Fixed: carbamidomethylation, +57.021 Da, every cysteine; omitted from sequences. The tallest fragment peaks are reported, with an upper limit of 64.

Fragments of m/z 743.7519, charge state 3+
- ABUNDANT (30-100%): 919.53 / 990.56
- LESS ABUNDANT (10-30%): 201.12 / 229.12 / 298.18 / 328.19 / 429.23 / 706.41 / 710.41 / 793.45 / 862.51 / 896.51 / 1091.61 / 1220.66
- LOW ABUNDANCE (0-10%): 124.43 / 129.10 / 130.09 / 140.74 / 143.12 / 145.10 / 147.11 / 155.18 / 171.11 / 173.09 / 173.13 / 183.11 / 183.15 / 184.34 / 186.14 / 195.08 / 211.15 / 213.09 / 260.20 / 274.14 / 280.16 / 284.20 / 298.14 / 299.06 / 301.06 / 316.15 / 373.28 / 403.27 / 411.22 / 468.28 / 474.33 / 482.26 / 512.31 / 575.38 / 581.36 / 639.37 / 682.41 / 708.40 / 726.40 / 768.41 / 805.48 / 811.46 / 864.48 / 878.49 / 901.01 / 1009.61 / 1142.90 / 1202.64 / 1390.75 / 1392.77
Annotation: 129.10 = y1-H2O, 130.09 = y1-NH3, 143.12 = int. LG-CO, 145.10 = int. TA-CO, 147.11 = y1, 171.11 = int. LG, 173.09 = int. TA, 201.12 = a2, 229.12 = b2, 260.20 = y2, 280.16 = int. VTP-H2O, 284.20 = int. LGI, 298.14 = int. DVT-H2O, 298.18 = int. VTP, 316.15 = int. DVT, 328.19 = b3, 373.28 = y3, 411.22 = b4-H2O, 429.23 = b4, 468.28 = int. PLSLG, 474.33 = y4, 575.38 = y5, 581.36 = int. PLSLGI, 639.37 = b6, 706.41 = y6, 708.40 = b7-H2O, 726.40 = b7, 805.48 = y7, 862.51 = y8, 878.49 = b9-H2O, 896.51 = b9, 901.01 = y18(2+), 919.53 = y9, 990.56 = y10, 1091.61 = y11, 1202.64 = y12-H2O, 1220.66 = y12, 1390.75 = y14
Putative IDs:
1) LDVTPLSLGIETAGGVMTTLIK: confident, 99%
Calculated mass: 2228.2338 Da
Precursor mass error: +0.0 ppm
Cleavages seen: 19 of 21
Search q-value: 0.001
Observed mass: 2228.234 Da
Specificity: one end was not made by the enzyme
Residues whose order the peaks leave open: L1-D2, P5-L6

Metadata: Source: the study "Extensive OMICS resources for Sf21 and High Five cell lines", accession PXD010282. Species in the dataset: Spodoptera frugiperda and Trichoplusia ni. Recorded for this sample: strain: High Five; material: cells; extract: tryptic peptides, high pH reversed-phase prefractionated; method: MaxQuant Andromeda peak list, HCD FTMS. Digest: trypsin. Peaks come from MaxQuant's processed lists, in which most multiply charged fragments are given as 1+.